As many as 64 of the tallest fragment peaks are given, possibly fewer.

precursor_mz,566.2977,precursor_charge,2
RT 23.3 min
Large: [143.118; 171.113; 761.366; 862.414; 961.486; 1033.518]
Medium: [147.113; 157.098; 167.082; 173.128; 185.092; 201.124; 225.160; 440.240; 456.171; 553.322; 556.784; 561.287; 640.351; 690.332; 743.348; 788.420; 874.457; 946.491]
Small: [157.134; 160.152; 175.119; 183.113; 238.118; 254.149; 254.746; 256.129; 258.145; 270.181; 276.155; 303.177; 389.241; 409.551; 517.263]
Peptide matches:
* AVVTAEGDIEK | almost certain
Intensity explained: 63% | Bond coverage: 8 of 10 | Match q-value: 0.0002 | Observed mass: 1130.581 Da | Order not fixed by the main ion series: A1-V2, G7-D8
Assigned peaks:
* 862.414 = y8
* 961.486 = y9
* 761.366 = y7
* 171.113 = b2
* 143.118 = a2
* 561.287 = y5
* 690.332 = y6
* 201.124 = internal-VT
* 173.128 = internal-VT-28
* 147.113 = y1
* 258.145 = y2-18
* 276.155 = y2
* 389.241 = y3
* 270.181 = b3
* 183.113 = internal-VT-18

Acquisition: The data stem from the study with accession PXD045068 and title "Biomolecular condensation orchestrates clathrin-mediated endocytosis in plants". The biological source of the sample is Arabidopsis thaliana. The study asks how the disordered TPLATE complex subunits AtEH1 and AtEH2 drive biomolecular condensation during clathrin-mediated endocytosis in plants. Proximity labelling with AtEH1 fused to TurboID in Arabidopsis cell suspension cultures identified proximal proteins, compared against a large set of TurboID experiments with unrelated baits. Conditions of this sample: strain: PSB-D; material: cell suspension culture. Protease used: trypsin. Data were collected on Q Exactive.